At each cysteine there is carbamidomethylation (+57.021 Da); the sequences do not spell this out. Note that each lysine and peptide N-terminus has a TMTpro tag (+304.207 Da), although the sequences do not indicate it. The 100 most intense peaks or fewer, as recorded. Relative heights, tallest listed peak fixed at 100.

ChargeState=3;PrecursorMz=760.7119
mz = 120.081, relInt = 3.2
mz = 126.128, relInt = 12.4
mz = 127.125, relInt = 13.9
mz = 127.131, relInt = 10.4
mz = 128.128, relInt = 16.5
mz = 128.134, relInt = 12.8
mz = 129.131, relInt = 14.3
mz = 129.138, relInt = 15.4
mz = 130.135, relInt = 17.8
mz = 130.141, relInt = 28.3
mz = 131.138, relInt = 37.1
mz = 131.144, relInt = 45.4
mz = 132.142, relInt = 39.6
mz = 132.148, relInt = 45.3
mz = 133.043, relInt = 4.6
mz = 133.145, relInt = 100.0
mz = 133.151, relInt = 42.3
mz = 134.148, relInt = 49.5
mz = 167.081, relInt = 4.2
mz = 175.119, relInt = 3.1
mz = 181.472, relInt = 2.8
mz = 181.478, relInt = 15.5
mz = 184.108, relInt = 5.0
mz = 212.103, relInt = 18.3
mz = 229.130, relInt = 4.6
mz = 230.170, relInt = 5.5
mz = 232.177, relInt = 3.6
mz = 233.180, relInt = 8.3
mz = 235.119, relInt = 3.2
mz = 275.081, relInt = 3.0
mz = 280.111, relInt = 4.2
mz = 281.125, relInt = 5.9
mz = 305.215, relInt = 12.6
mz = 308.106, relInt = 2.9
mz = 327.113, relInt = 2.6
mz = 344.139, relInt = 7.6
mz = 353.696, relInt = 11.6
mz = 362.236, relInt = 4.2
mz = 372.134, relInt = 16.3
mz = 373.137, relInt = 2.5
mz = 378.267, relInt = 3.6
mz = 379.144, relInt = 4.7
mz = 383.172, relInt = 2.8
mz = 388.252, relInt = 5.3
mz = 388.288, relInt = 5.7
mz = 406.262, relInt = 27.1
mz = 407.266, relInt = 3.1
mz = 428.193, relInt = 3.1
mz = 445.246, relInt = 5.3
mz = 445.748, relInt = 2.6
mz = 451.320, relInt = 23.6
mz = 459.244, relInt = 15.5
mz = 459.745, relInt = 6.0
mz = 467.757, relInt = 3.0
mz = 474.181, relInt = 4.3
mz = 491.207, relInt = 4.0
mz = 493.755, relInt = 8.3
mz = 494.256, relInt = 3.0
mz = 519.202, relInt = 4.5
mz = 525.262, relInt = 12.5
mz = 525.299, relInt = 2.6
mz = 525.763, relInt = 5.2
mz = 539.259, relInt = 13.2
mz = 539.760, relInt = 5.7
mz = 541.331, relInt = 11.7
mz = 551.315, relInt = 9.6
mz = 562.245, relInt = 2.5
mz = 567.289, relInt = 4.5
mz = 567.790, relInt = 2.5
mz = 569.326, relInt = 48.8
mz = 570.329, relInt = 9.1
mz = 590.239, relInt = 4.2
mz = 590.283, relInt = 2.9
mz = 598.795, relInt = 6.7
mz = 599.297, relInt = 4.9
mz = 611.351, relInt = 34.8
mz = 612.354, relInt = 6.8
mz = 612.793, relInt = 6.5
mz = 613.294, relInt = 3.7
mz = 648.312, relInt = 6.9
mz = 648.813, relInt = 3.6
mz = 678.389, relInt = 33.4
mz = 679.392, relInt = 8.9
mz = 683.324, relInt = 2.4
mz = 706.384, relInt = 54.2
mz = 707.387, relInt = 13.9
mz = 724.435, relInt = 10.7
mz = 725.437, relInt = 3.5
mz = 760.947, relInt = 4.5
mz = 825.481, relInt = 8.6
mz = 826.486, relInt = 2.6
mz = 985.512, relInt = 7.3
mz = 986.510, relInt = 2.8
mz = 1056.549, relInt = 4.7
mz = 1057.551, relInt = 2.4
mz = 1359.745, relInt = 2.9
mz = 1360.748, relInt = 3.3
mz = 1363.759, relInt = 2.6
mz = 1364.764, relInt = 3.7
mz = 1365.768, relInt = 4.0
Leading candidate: TYHPNCFACTICK
Match probability: 99%
Chemical formula: C87[13C]14H156N22[15N]4O27S3 | Monoisotopic mass: 2279.1146 Da | Share of listed intensity explained: 84% | Bonds covered: 11 of 12 | Measured neutral mass: 2279.114 Da | Residues the ladder does not order: P4-N5
Labelled peaks: 133.145 tag reporter, 706.384 b3, 134.148 tag reporter, 569.326 b2, 131.144 tag reporter, 132.148 tag reporter, 133.151 tag reporter, 132.142 tag reporter, 131.138 tag reporter, 611.351 y2, 678.389 a3, 130.141 tag reporter, 406.262 b1, 451.320 y1, 212.103 internal-PN, 130.135 tag reporter, 128.128 tag reporter, 372.134 internal-PNC, 459.244 b5 2+, 129.138 tag reporter, 129.131 tag reporter, 127.125 tag reporter, 707.387 b3 M+1, 539.259 b6 2+, 128.134 tag reporter, 305.215 intact tag, 126.128 tag reporter, 541.331 a2, 353.696 b3 2+, 724.435 y3, 127.131 tag reporter, 551.315 b2-H2O, 570.329 b2 M+1, 679.392 a3 M+1, 825.481 y4, 985.512 y5, 648.312 b8 2+, 612.354 y2 M+1, 612.793 b7 2+, 459.745 b5 2+ M+1, 539.760 b6 2+ M+1, 184.108 internal-PN-CO, 379.144 internal-CFA, 1056.549 y6, 133.043 C(cam) immonium, 519.202 internal-PNCF, 590.239 internal-PNCFA, 280.111 internal-CF-CO, 613.294 b7 2+ M+1, 378.267 a1, 648.813 b8 2+ M+1, 725.437 y3 M+1, 120.081 F immonium, 235.119 internal-HP, 407.266 b1 M+1, 275.081 internal-NC, 308.106 internal-CF, 986.510 y5 M+1, 826.486 y4 M+1, 373.137 internal-PNC M+1, 1057.551 y6 M+1

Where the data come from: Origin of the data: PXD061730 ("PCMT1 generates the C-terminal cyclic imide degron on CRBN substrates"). Organisms in this study: Homo sapiens and Mus musculus. The sample: run type: fraction series; material: hippocampus; tmt channels: wild type and Crbn knockout mice (4 each); fraction: 14. Enzyme used for proteolysis: trypsin. Peptides were fragmented with HCD and the spectra were recorded on Orbitrap Eclipse.